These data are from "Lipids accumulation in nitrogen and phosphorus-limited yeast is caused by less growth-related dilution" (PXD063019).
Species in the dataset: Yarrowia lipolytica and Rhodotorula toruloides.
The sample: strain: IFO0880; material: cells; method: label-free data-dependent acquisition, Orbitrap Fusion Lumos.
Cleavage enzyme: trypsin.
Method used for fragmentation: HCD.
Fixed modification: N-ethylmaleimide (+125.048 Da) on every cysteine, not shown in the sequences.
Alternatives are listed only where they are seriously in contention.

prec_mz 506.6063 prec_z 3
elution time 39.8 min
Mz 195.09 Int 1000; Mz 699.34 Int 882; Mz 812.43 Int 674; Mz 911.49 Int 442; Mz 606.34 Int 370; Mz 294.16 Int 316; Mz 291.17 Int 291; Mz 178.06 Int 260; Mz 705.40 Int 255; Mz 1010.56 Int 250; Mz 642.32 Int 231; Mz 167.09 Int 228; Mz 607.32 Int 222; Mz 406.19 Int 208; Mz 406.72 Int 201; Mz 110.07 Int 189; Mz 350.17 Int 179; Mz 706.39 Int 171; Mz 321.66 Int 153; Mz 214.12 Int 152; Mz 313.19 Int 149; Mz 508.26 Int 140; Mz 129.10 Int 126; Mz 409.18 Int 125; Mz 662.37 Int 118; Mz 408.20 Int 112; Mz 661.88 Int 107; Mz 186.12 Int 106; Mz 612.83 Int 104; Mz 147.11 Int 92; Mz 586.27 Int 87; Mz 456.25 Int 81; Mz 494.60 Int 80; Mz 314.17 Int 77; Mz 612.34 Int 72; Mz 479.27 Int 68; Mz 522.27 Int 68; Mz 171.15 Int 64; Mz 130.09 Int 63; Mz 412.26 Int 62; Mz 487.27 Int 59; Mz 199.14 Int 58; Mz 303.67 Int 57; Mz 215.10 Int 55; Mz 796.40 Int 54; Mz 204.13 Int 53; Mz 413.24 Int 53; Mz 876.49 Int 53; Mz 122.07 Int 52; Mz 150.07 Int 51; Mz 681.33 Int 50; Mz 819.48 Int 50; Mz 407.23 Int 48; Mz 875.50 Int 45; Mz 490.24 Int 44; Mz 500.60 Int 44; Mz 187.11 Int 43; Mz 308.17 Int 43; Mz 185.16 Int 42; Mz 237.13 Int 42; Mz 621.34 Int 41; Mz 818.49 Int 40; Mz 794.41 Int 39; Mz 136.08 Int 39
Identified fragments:
147.11 y1
204.13 y2
291.17 y3
406.19 y4
642.32 y6
321.66 y6(2+)
699.34 y7
350.17 y7(2+)
812.43 y8
406.72 y8(2+)
911.49 y9
456.25 y9(2+)
1010.56 y10
612.83 y12(2+)
662.37 y13(2+)
195.09 b2
294.16 b3
409.18 b4
508.26 b5
607.32 b6
706.39 b7
819.48 b8
876.49 b9
129.10 y1-H2O
130.09 y1-NH3
186.12 y2-H2O
187.11 y2-NH3
681.33 y7-H2O
794.41 y8-H2O
490.24 b5-H2O
167.09 a2
500.60 precursor-H2O(3+)
171.15 int VV-CO
199.14 int VV
215.10 int VN[Deamidated]
237.13 int HV
308.17 int IGH
314.17 int VN[Deamidated]V
413.24 int VN[Deamidated]VV
110.07 H immonium
Matches:
  GHVN[Deamidated]VVVIGHVDSGK 98%
Mods: deamidation on N4
Molecular formula: C66H108N20O21
Monoisotopic mass: 1516.7998 Da
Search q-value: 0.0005
Observed mass: 1516.797 Da